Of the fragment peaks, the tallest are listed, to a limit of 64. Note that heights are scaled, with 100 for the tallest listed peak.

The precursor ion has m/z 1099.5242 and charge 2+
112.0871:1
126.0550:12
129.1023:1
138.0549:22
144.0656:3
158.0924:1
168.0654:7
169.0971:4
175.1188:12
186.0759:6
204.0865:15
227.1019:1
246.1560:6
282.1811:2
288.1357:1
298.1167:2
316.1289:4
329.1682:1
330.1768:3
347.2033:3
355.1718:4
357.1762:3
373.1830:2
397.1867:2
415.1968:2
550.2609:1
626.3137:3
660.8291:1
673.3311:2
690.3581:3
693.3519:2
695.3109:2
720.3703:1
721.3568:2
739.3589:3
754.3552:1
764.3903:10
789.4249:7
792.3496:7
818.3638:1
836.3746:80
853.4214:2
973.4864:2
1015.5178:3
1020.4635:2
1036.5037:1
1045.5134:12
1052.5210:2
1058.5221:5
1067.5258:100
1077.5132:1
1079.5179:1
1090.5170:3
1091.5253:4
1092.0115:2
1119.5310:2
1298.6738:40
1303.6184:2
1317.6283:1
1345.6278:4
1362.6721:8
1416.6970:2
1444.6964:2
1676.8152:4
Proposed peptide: unidentified

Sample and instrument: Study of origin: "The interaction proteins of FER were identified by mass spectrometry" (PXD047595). Taxon: Arabidopsis thaliana. Conditions of this sample: genotype: FER-GFP transgenic; treatment: FER-GFP pull-down. Peptides were generated by digestion with trypsin. How were the spectra acquired? On Q Exactive Plus, using HCD.